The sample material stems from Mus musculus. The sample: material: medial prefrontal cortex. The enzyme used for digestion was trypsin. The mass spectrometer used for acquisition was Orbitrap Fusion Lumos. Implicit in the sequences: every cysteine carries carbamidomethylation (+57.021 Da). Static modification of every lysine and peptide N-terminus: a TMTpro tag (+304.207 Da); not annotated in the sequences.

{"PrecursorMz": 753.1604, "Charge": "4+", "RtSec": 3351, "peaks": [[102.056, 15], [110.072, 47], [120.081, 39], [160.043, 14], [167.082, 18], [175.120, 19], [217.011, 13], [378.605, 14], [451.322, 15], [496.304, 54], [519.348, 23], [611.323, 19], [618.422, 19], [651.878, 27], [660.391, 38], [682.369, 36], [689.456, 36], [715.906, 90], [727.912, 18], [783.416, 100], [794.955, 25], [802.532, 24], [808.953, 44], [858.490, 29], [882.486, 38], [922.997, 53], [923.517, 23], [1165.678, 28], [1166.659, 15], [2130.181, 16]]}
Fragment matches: y1 +R 175.120 | y4 +LHA 496.304 | y5 +D 611.323 | y6 +A 682.369 | y7 +T 783.416 | y8 +V 882.486 | b2 +TL 519.348 | b3 +V 618.422 | b4 +A 689.456 | b5 +L 802.532 | b8 +FTD 1165.678 | b9(2+) +H 651.878 | b10(2+) +Q 715.906 | b11(2+) +W 808.953 | b12(2+) +V 858.490 | b13(2+) +E 922.997 | Imm-E 102.056 | Imm-H 110.072 | Imm-F 120.081
Proposed peptide: TLVALFTDHQWVEPSVVTADLHAR, very strong
Precursor mass error: +2.7 ppm
Intensity explained: 78%
Cleavages seen: 16 of 23
Observed mass: 3008.612 Da